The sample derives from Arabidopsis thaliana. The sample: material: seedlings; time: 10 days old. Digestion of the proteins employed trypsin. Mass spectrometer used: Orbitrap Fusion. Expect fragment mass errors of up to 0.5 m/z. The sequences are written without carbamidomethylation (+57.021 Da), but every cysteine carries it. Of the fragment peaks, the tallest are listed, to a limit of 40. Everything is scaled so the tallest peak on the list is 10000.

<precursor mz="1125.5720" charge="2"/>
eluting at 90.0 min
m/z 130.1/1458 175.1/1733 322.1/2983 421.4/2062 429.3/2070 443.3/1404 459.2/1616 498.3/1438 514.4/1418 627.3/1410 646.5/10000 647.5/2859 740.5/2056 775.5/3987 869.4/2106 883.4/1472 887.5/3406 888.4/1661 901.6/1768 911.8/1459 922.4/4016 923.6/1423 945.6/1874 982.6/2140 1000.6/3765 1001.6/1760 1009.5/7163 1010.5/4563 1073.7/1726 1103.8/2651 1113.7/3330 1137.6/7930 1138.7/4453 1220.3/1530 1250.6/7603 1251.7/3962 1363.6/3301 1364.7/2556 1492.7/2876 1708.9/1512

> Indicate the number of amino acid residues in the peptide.
Length: 20 residues.

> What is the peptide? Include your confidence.
VSLELSEEIIQSM(+15.99)EPGAVFR (99%)

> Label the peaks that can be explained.
175.1 is y1, 322.1 is y2, 421.4 is y3, 429.3 is b4, 514.4 is a5, 646.5 is y6, 647.5 is y6 iso1, 740.5 is b7-H2O, 775.5 is y7, 869.4 is b8-H2O, 887.5 is b8, 888.4 is b8 iso1, 911.8 is y16 2+, 922.4 is y8, 923.6 is y8 iso1, 982.6 is b9-H2O, 1000.6 is b9, 1001.6 is b9 iso1, 1009.5 is y9, 1010.5 is y9 iso1, 1113.7 is b10, 1137.6 is y10, 1138.7 is y10 iso1, 1250.6 is y11, 1251.7 is y11 iso1, 1363.6 is y12, 1364.7 is y12 iso1, 1492.7 is y13, 1708.9 is y15

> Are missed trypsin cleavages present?
It has none.